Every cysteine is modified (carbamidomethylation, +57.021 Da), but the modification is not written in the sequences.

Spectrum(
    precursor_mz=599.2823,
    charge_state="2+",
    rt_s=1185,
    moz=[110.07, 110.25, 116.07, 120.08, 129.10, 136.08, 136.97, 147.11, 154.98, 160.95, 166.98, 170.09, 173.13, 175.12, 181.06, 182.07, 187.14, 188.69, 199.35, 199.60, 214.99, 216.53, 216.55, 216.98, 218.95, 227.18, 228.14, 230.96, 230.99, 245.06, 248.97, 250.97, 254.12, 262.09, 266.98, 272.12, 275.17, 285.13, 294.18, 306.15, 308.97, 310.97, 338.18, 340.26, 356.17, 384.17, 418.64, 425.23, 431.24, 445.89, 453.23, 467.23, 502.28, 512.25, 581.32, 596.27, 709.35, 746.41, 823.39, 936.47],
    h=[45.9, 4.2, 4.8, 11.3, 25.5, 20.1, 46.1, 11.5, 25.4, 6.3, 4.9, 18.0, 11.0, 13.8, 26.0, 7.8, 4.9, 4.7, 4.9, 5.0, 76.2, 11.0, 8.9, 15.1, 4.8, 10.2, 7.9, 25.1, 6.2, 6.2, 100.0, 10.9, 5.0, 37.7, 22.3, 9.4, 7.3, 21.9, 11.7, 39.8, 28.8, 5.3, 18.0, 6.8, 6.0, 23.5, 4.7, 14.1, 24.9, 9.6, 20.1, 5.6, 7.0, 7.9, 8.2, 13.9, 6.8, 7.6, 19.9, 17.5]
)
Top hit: NM[Oxidation]LNIEEYR
How sure: 99%
Modifications: oxidation on M2 | Molecular formula: C50H80N14O18S | Calculated mass: 1196.5496 Da | Explained intensity: 16% | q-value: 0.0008 | Source protein: Large ribosomal subunit protein eL19 domain-containing protein (H312_03540, A0A059EW13) | Location: 113-121 | Taxon: Anncaliia algerae | Neutral mass: 1196.550 Da
Fragment matches:
- 175.12: y1 +R
- 338.18: y2 +Y
- 467.23: y3 +E
- 596.27: y4 +E
- 709.35: y5 +I
- 823.39: y6 +N
- 936.47: y7 +L
- 262.09: b2 +NM[Oxidation]
- 245.06: b2-17
- 136.08: imm(Y)

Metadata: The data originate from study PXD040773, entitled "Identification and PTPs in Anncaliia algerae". The sample originates from Anncaliia algerae. The study sought new polar tube proteins of the microsporidian Anncaliia algerae. Polar tubes were purified from germinated spores, and their proteins were extracted in three ways (total extract, SDS extract, and sequential SDS then DTT extract) and identified by LC-MS/MS. Sample details: material: purified polar tubes from germinated spores; extract: total extract: 2.5% SDS with 100 mM DTT. Digested with trypsin. Precursors were fragmented using HCD; instrument: Q Exactive HF.